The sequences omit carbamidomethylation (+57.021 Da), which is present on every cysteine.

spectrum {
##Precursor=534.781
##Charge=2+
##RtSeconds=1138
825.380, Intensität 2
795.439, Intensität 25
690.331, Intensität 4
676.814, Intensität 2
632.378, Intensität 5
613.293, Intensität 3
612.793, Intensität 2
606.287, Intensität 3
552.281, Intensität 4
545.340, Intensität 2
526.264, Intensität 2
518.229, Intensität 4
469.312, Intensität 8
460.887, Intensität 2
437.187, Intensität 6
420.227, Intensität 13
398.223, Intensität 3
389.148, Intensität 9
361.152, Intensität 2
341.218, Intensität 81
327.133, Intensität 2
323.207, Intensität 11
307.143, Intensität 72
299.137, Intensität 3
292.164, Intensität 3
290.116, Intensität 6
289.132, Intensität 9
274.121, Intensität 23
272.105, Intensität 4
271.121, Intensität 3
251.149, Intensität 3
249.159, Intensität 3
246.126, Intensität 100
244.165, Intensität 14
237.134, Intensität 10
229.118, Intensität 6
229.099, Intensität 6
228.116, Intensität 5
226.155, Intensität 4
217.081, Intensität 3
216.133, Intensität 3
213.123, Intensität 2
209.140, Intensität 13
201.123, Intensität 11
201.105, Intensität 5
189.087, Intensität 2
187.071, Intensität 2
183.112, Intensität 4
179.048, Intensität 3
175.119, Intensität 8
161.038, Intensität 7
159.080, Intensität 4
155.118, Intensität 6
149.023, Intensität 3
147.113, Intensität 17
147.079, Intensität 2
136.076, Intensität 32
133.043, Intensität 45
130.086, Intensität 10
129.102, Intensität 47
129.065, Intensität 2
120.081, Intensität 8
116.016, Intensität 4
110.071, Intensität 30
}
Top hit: CIYYKPPK, 0.99
Modified residues: only the fixed ones
Share of listed intensity explained: 60%
Protein match: Leukocyte-associated immunoglobulin-like receptor 1 (LAIR1, Q6GTX8)
Position in protein: 101-108
Fragment assignments: 246.126 a2, 341.218 y3, 129.102 y1-H2O, 133.043 a1, 136.076 immonium Y, 795.439 y6, 274.121 b2, 147.113 y1, 244.165 y2, 323.207 y3-H2O, 130.086 y1-NH3, 469.312 y4, 437.187 b3, 632.378 y5, 226.155 y2-H2O, 552.281 YYKP internal, 292.164 YK internal, 398.223 y6^2, 299.137 YY-CO internal, 526.264 p-NH3^2, 327.133 YY internal

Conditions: Biological source: Homo sapiens. Sample details: material: urine; clinical group: healthy; extract: protein fraction (ultrafiltration retentate, digested); fraction: fraction 7-9; method: LC-MS/MS, Q Exactive. MS2 fragmentation method: HCD.